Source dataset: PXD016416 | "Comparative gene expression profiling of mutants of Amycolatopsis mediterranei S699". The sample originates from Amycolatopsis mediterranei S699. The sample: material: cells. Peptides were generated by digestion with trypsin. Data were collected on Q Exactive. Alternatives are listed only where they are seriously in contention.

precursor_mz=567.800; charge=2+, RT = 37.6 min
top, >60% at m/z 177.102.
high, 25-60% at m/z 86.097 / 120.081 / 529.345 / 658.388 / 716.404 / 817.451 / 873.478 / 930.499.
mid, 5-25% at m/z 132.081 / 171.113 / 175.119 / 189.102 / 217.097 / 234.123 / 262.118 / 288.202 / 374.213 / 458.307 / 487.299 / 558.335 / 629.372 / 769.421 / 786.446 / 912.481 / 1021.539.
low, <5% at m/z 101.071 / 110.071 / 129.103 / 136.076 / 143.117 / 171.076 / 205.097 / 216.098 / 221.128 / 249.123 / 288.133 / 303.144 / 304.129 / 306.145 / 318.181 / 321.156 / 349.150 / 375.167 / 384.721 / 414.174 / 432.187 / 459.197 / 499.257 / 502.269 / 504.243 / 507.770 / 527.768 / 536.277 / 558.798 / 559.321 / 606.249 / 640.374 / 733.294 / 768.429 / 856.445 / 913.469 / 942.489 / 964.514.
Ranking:
1) (+57.02)-FGSQEAGLLR (85%)
PTMs: carbamidomethylation on the N-terminus
Monoisotopic mass: 1133.5829 Da
Explained intensity: 66%
Taxon: Amycolatopsis mediterranei
Precursor neutral mass: 1133.585 Da
Stretches of unproven order: G7-L8
What each peak is: 86.097 (immonium L/I), 101.071 (immonium Q), 120.081 (immonium F), 143.117 (internal-GL-CO), 171.113 (internal-GL), 175.119 (y1), 177.102 (a1), 205.097 (b1), 216.098 (internal-SQ), 234.123 (a2), 262.118 (b2), 288.202 (y2), 321.156 (a3), 349.150 (b3), 384.721 (y7-H2O^2+), 458.307 (y4), 459.197 (b4-H2O), 529.345 (y5), 558.798 (parent-H2O^2+), 606.249 (b5), 640.374 (y6-H2O), 658.388 (y6), 768.429 (y7-H2O), 769.421 (y7-NH3), 786.446 (y7), 856.445 (y8-NH3), 873.478 (y8), 912.481 (y9-H2O), 913.469 (y9-NH3), 930.499 (y9)